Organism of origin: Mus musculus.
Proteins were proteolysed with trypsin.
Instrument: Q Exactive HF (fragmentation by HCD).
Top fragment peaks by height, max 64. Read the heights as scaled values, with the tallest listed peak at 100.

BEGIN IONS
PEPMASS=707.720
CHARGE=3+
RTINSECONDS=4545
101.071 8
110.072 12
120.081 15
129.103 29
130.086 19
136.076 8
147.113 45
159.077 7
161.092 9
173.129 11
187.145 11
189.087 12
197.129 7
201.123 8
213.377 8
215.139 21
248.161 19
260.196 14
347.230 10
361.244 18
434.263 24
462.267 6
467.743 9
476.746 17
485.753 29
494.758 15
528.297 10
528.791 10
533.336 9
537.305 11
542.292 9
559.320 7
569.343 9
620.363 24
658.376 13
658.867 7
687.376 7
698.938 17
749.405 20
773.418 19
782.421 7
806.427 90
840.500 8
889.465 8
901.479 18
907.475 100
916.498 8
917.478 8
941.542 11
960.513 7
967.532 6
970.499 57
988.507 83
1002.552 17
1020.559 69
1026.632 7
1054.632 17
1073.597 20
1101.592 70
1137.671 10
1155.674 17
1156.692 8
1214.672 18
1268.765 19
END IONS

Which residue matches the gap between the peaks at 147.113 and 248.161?
Observed 101.048, residue mass 101.048, matched to threonine (T).

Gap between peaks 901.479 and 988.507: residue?
The residue mass of serine (S) is 87.032, which matches the gap of 87.028.

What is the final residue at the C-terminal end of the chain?
Lysine (K).

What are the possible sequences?
#1 STTLRVDQSILTGESVSVTK | 99%

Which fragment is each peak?
y1 = 147.11, y2 = 248.16, y3 = 347.23, y4 = 434.26, y5 = 533.34, y6 = 620.36, y7 = 749.41, y8 = 806.43, y9 = 907.48, y10 = 1020.56, b2 = 189.09, b5 = 559.32, b7 = 773.42, b8 = 901.48, b9 = 988.51, b9++ = 494.76, b10 = 1101.59, b11 = 1214.67, y1-H2O = 129.10, y1-NH3 = 130.09, y9-H2O = 889.47, y10-H2O = 1002.55, b5-NH3 = 542.29, b9-H2O = 970.50, b9-H2O++ = 485.75, a2 = 161.09, a9 = 960.51, a10 = 1073.60, internal TG = 159.08, internal SI-CO = 173.13, internal TL-CO = 187.15, internal TL-H2O = 197.13, internal SI = 201.12, internal TL = 215.14, imm Q = 101.07
Probable second peptide in the scan: ELLNRTITITLK (2+, m/z 707.94): y2 = 260.20, y3 = 361.24, b7 = 840.50, b8 = 941.54, b9 = 1054.63, b10 = 1155.67, b11 = 1268.77